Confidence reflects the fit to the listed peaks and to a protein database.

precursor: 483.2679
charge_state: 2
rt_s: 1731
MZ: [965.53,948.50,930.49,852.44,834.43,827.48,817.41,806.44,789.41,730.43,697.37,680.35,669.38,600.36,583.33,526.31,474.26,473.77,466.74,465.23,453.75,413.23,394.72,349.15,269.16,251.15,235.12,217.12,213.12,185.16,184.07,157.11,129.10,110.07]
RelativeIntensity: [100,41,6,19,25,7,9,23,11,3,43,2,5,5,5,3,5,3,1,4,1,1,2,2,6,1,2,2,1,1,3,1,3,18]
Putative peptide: RQAGLGNHL, 0.99
Theoretical neutral mass: 964.5203 Da; Error: +1.0 ppm; Bonds covered: 5 of 8; From protein: Transforming growth factor-beta-induced protein ig-h3 (TGFBI, Q15582); Observed mass: 964.521 Da
What each peak is: immonium H 110.07, y2-H2O 251.15, y2 269.16, b4 413.23, precursor-H2O²⁺ 474.26, b5 526.31, b6 583.33, a7 669.38, b7-NH3 680.35, b7 697.37, a8 806.44, b8-NH3 817.41, b8 834.43, precursor 965.53

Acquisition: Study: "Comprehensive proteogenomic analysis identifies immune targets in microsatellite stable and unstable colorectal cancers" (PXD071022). Species: Homo sapiens. Conditions of this sample: material: primary tumor tissue (colon); clinical group: mucinous adenocarcinoma; extract: HLA class I peptides (W6/32 immunoprecipitation). The peptides were measured without protease digestion. MS instrument: Orbitrap Ascend.